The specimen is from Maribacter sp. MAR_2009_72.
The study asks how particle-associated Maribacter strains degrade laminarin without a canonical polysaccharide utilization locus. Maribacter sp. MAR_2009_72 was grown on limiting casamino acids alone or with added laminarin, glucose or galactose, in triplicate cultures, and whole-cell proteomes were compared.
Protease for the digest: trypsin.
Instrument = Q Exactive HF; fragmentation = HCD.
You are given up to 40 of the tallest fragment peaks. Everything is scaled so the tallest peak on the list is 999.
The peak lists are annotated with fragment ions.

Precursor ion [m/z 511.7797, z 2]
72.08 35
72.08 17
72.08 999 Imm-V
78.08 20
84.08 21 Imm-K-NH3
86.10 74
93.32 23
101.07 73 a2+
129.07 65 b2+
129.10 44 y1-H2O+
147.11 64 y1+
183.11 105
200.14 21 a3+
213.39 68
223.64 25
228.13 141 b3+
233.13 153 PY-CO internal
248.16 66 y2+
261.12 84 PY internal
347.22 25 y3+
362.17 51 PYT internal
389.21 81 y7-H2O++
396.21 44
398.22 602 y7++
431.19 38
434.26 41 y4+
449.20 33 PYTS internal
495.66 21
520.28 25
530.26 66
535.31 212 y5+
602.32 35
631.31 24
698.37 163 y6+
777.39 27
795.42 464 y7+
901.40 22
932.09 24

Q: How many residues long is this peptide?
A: 10 residues long.

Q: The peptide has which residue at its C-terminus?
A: Residue: lysine (K).

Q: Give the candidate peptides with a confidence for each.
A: GAVPYTSVTK, probability 99%

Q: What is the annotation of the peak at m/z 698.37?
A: mz=698.37; ion=y6+; description=the last 6 residues (YTSVTK), charge 1+

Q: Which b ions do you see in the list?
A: b2 and b3.

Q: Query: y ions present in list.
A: y1, y2, y3, y4, y5, y6 and y7.

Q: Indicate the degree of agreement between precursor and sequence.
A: A theoretical m/z of 511.7795 puts the error at +0.4 ppm.